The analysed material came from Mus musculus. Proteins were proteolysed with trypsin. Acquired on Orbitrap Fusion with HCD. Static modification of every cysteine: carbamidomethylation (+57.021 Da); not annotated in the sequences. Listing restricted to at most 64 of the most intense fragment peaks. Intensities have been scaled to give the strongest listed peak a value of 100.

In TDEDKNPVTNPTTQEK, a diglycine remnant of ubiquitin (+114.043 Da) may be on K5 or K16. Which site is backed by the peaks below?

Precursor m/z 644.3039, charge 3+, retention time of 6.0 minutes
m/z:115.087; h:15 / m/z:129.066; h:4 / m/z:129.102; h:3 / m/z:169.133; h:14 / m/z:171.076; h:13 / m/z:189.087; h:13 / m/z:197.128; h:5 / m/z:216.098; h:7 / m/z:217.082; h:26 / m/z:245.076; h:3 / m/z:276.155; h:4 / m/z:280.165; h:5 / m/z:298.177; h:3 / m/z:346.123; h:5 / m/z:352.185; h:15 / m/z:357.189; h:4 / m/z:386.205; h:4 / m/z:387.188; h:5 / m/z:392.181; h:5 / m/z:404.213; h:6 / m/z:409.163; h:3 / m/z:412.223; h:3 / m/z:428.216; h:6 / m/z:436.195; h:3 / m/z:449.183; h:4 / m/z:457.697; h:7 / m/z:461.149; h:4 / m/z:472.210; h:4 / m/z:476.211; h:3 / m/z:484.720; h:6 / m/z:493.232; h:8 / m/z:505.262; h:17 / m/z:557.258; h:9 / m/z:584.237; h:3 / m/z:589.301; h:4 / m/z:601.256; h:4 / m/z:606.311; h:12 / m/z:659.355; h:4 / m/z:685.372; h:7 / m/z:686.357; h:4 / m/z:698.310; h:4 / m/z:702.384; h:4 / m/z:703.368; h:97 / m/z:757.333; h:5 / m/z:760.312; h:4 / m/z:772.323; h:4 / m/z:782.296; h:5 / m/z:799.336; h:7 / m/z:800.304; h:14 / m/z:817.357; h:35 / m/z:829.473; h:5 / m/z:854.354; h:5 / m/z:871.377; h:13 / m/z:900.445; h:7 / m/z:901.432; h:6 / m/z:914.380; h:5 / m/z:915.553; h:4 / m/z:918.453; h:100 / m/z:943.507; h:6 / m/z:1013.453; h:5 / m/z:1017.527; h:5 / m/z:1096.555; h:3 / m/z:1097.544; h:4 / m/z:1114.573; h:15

The modification lies on K5, hence TDEDK[+114.0429]NPVTNPTTQEK. Looking at y4 at 505.262, y6 at 703.368 and y8 at 918.453, the match is with K5, not with K16.

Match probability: 0.99
Peak labels: 918.453 is y8; 703.368 is y6; 217.082 is b2; 505.262 is y4; 352.185 is y6 2+; 1114.573 is y10; 169.133 is int. PV-CO; 800.304 is b6-NH3; 189.087 is a2; 606.311 is y5; 557.258 is int. PTTQE; 457.697 is b7 2+; 216.098 is int. TN; 900.445 is y8-H2O; 404.213 is y3; 901.432 is y8-NH3; 428.216 is int. PTTQ; 387.188 is y3-NH3; 1013.453 is b8; 1017.527 is y9; 280.165 is int. PVT-H2O; 346.123 is b3; 914.380 is b7; 197.128 is int. PV; 449.183 is b7-NH3 2+; 601.256 is int. EDK[+114.0429]N; 1097.544 is y10-NH3; 461.149 is b4; 357.189 is int. K[+114.0429]N; 276.155 is y2; 386.205 is y3-H2O; 409.163 is b6 2+; 129.102 is y1-H2O; 1096.555 is y10-H2O; 245.076 is int. DE; 298.177 is int. PVT